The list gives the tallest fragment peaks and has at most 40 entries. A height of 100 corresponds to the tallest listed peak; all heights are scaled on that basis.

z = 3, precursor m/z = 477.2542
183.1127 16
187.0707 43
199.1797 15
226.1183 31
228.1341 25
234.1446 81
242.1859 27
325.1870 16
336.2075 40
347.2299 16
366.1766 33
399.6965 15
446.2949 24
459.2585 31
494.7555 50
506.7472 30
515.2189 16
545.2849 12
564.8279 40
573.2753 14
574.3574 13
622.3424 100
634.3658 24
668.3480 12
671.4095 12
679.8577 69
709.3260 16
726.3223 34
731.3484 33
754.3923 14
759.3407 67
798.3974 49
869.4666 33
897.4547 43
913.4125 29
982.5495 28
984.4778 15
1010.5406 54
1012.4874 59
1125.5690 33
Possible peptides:
1. ADDGRPFPQVIKS (prob. 0.99)
PTMs: none
Elemental formula: C63H100N18O20
Cleavages seen: 9 of 12
Taxon: Homo sapiens
Observed mass: 1428.741 Da
Order not fixed by the main ion series: G4-R5, P6-F7, K12-S13
Ions assigned: b2 = 187.0707, y2 = 234.1446, PQV internal = 325.1870, y6 2+ = 336.2075, y3 = 347.2299, y4 = 446.2949, b5 = 515.2189, y10 2+ = 564.8279, y5 = 574.3574, y11 2+ = 622.3424, y6 = 671.4095, y12 2+ = 679.8577, a7 = 731.3484, b7 = 759.3407

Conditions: Organism: Homo sapiens. Recorded for this sample: material: cell lysate tryptic digest; method: 1D RP UHPLC-MS/MS, 360 min gradient. The technique used to fragment the peptides was HCD.